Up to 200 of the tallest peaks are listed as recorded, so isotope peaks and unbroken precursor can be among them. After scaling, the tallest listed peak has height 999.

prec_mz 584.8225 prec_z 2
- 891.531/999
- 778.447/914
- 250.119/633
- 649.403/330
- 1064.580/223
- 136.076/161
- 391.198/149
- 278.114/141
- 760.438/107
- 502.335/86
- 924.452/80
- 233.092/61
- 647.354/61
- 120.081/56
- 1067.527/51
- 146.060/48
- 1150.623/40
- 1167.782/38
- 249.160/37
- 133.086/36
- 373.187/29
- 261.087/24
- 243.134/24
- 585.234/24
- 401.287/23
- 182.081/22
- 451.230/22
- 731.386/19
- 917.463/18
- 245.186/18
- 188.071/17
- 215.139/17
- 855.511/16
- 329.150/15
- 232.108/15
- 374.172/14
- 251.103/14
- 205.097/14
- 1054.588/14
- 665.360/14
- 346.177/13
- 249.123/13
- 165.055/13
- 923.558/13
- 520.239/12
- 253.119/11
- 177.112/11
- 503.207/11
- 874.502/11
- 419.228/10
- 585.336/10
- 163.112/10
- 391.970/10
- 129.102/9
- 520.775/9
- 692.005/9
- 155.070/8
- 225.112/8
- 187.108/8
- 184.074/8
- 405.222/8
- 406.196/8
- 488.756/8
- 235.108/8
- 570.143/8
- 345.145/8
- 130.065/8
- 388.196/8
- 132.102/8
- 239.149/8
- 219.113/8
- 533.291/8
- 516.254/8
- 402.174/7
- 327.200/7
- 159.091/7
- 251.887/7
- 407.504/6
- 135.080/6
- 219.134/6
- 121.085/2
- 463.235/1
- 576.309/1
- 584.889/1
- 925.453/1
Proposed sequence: NYIEFTRIL, probability 99%
Molecular formula: C55H85N13O15; Calculated monoisotopic mass: 1167.6288 Da; Intensity explained: 78%; Backbone bonds with an ion: 8 of 8; Order not shown by the fragments: none
Assignments:
120.081 → imm(F)
121.085 → imm(F)+i
132.102 → y1
136.076 → imm(Y)
215.139 → int(IE-CO)
243.134 → int(IE)
245.186 → y2
249.123 → int(FT)
250.119 → a2
261.087 → b2-NH3
278.114 → b2
373.187 → b3-H2O
374.172 → b3-NH3
391.198 → b3
401.287 → y3
405.222 → int(FTR)
406.196 → int(YIE)
502.335 → y4
520.239 → b4
576.309 → precursor-NH3^2
649.403 → y5
760.438 → y6-H2O
778.447 → y6
874.502 → y7-NH3
891.531 → y7
924.452 → b7
925.453 → b7+i
1054.588 → y8

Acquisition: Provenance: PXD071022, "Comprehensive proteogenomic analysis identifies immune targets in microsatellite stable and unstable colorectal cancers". The sample comes from Homo sapiens. Sample conditions: material: primary tumor tissue (colon); clinical group: colorectal adenocarcinoma; extract: HLA class I peptides (W6/32 immunoprecipitation). The peptides went into the measurement without being digested by a protease. Instrument | Orbitrap Ascend.